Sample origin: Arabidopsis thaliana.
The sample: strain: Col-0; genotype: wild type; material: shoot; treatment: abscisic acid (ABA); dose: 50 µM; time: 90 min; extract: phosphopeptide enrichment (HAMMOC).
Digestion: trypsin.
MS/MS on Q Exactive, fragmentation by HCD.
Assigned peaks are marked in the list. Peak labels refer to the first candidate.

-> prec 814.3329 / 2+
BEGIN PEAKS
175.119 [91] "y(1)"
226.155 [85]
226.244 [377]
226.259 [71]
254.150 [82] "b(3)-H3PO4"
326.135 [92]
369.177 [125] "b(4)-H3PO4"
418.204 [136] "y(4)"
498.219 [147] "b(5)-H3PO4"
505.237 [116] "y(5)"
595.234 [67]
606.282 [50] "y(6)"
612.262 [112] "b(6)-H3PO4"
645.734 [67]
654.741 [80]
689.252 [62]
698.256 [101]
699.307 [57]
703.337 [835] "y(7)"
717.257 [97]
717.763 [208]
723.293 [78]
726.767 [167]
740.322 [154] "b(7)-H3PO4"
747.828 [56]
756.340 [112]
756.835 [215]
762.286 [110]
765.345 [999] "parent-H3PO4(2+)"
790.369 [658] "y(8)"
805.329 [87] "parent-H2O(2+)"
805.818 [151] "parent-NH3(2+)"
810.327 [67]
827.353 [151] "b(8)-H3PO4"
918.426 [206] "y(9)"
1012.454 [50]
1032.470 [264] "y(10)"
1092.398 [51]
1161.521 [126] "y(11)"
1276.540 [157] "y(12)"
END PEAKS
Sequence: AS(ph)LDENQSPTSGGER [very strong, 99%]
Modifications: phosphorylation on S2; Formula: C60H99N20O31P; Theoretical neutral mass: 1626.6523 Da; Precursor error: -0.6 ppm; Backbone bonds with an ion: 10 of 14; Observed mass: 1626.651 Da; Residues the ladder does not order: A1-L3, G12-E14